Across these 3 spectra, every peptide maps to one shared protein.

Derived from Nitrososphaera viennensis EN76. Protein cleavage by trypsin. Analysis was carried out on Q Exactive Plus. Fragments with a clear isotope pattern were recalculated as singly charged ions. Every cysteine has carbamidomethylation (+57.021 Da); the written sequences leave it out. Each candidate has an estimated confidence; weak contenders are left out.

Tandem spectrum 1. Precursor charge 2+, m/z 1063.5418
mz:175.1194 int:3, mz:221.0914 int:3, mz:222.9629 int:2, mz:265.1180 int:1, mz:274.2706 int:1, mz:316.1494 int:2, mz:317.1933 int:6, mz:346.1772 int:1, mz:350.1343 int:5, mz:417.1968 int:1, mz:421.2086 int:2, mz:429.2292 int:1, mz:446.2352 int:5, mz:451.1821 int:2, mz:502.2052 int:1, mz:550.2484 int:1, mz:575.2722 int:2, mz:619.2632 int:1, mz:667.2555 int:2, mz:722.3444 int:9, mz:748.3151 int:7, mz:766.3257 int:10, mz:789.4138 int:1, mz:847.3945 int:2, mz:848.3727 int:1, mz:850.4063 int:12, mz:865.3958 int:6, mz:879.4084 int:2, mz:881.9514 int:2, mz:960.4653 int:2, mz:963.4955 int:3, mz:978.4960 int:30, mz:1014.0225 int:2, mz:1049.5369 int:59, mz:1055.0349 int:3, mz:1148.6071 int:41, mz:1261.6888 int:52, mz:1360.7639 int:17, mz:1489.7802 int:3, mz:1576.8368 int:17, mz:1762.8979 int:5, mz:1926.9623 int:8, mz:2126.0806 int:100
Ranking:
  VTYGESEVLVAKQFEEAAR - high, 99%
Identified fragments: 175.1194 [y1] | 221.0914 [int YG] | 265.1180 [int TY] | 316.1494 [int SEV] | 317.1933 [y3] | 346.1772 [b3-H2O] | 350.1343 [int YGE] | 421.2086 [b4] | 446.2352 [y4] | 451.1821 [int TYGE] | 550.2484 [b5] | 575.2722 [y5] | 722.3444 [y6] | 748.3151 [b7-H2O] | 766.3257 [b7] | 850.4063 [y7] | 865.3958 [b8] | 881.9514 [y16 2+] | 960.4653 [b9-H2O] | 963.4955 [y17 2+] | 1049.5369 [y9] | 1055.0349 [precursor-NH3 2+] | 1148.6071 [y10] | 1261.6888 [y11] | 1360.7639 [y12] | 1576.8368 [y14] | 1762.8979 [y16] | 2126.0806 [precursor]

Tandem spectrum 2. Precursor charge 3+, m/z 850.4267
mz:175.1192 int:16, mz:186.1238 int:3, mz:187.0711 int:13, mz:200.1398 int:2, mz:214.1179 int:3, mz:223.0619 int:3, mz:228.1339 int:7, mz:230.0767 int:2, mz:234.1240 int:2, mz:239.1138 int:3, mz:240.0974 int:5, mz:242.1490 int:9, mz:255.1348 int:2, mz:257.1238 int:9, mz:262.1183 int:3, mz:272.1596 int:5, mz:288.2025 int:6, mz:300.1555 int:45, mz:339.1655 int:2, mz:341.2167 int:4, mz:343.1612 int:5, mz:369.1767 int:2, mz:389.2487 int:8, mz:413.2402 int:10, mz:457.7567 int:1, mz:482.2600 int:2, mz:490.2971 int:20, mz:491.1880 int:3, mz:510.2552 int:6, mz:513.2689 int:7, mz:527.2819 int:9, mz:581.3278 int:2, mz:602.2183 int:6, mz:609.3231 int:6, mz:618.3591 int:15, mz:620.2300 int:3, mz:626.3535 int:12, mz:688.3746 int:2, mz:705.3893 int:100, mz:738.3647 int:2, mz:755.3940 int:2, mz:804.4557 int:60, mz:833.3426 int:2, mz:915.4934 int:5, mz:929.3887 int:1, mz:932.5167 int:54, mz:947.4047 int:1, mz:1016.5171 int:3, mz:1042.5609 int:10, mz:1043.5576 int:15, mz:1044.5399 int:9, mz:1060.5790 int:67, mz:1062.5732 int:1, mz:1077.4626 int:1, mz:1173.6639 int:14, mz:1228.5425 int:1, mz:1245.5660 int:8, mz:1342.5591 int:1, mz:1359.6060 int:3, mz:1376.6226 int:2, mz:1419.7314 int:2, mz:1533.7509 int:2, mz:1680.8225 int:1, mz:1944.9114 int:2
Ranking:
  DAILNVENFNDMIQQVSQTTLR - high, 99%
Identified fragments: 175.1192 [y1] | 186.1238 [y3-H2O 2+] | 187.0711 [b2] | 200.1398 [int LN-CO] | 214.1179 [int NV] | 228.1339 [int LN] | 230.0767 [int ND] | 234.1240 [int NF-CO] | 242.1490 [int IQ] | 257.1238 [int QQ] | 262.1183 [int NF] | 272.1596 [a3] | 288.2025 [y2] | 300.1555 [b3] | 341.2167 [int ILN] | 343.1612 [int NVE] | 389.2487 [y3] | 413.2402 [b4] | 457.7567 [y8-H2O 2+] | 490.2971 [y4] | 491.1880 [int NFND] | 510.2552 [b5-NH3] | 527.2819 [b5] | 609.3231 [b6-NH3] | 618.3591 [y5] | 626.3535 [b6] | 688.3746 [y6-NH3] | 705.3893 [y6] | 738.3647 [b7-NH3] | 755.3940 [b7] | 804.4557 [y7] | 915.4934 [y8-NH3] | 932.5167 [y8] | 1016.5171 [b9] | 1042.5609 [y9-H2O] | 1043.5576 [y9-NH3] | 1060.5790 [y9] | 1173.6639 [y10] | 1228.5425 [b11-NH3] | 1245.5660 [b11] | 1359.6060 [b12-NH3] | 1376.6226 [b12] | 1419.7314 [y12] | 1533.7509 [y13] | 1680.8225 [y14]

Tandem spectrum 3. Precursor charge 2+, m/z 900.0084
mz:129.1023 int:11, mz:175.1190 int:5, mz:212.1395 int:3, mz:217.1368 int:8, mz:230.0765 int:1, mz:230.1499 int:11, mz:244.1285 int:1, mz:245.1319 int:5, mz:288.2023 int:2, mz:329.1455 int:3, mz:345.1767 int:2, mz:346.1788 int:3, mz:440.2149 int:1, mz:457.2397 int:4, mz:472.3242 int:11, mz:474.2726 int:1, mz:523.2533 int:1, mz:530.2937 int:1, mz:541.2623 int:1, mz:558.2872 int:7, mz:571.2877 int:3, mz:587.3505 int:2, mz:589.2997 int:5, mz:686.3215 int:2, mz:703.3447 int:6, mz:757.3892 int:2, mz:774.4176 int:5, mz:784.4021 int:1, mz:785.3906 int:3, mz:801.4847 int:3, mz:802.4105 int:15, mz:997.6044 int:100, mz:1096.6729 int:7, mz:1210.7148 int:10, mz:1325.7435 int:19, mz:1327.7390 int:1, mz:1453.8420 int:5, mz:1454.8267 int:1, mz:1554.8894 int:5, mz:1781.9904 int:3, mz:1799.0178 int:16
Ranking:
  MLTKDNVPVTIDAILR - high, 99%
Identified fragments: 175.1190 [y1] | 212.1395 [int TK-H2O] | 217.1368 [a2] | 230.0765 [int DN] | 230.1499 [int TK] | 244.1285 [int KD] | 245.1319 [b2] | 288.2023 [y2] | 329.1455 [int DNV] | 345.1767 [int TKD] | 346.1788 [b3] | 457.2397 [int KDNV] | 472.3242 [y4] | 474.2726 [b4] | 571.2877 [b5-H2O] | 587.3505 [y5] | 589.2997 [b5] | 686.3215 [b6-NH3] | 703.3447 [b6] | 774.4176 [a7] | 784.4021 [b7-H2O] | 785.3906 [b7-NH3] | 801.4847 [y7] | 802.4105 [b7] | 997.6044 [y9] | 1096.6729 [y10] | 1210.7148 [y11] | 1325.7435 [y12] | 1453.8420 [y13] | 1554.8894 [y14] | 1799.0178 [precursor]

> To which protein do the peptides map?
Stomatin-like protein (NVIE_014050, A0A060HG84).

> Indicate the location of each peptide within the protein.
MLTKDNVPVTIDAILR (113-128), DAILNVENFNDMIQQVSQTTLR (138-159), VTYGESEVLVAKQFEEAAR (228-246).

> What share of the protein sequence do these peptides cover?
In residues: 57 of 318, or 18%.